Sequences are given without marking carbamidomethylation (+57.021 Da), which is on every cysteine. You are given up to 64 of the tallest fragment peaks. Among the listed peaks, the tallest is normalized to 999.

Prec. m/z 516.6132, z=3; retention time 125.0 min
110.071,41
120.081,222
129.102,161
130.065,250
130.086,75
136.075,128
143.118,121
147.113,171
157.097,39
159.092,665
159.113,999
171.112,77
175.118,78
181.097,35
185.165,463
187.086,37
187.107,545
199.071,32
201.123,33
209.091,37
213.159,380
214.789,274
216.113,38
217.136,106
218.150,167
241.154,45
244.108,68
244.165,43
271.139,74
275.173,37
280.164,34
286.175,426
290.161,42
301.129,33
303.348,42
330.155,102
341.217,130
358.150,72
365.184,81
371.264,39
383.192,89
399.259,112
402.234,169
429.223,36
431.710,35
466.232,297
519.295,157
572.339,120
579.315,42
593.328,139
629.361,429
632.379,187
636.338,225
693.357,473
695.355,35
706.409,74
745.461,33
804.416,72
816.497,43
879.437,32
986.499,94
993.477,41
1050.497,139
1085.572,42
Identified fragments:
147.113: y1+
218.150: y2+
365.184: y3+
466.232: y4+
579.315: y5+
290.161: y5++
636.338: y6+
693.357: y7+
879.437: y8+
993.477: y10+
1050.497: y11+
187.107: b2+
286.175: b3+
399.259: b4+
129.102: y1-H2O+
130.086: y1-NH3+
201.123: y2-NH3+
402.234: y4-CH4SO+
572.339: y6-CH4SO+
629.361: y7-CH4SO+
431.710: y8-NH3++
986.499: y11-CH4SO+
1085.572: y12-CH4SO+
159.113: a2+
371.264: a4+
143.118: internal GL-CO
157.097: internal VG
171.112: internal GL
185.165: internal VI-CO
213.159: internal VI
216.113: internal GW-CO
244.108: internal GW
271.139: internal VGGG
301.129: internal GGW
358.150: internal GGGW
159.092: imm W
Matches:
* SVVIVGGGWGGLTM(+15.99)AK	99%
Elemental formula: C69H114N18O20S
Calculated monoisotopic mass: 1546.8177 Da
Precursor error: +0.0 ppm
Bond coverage: 13 of 15
Observed mass: 1546.818 Da

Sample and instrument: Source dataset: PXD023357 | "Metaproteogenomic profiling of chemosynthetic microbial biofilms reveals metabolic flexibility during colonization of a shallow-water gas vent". Conditions of this sample: organism: microbial mat metagenome (Epsilon- and Gammaproteobacteria); material: filamentous microbial biofilm; setting: shallow-water marine gas vent, about 3 m depth; extract: total protein, Laemmli buffer and urea, in-gel trypsin digest; method: label-free nanoLC-MS/MS, C18, Q Exactive HF, data-dependent acquisition. The digest was prepared with trypsin.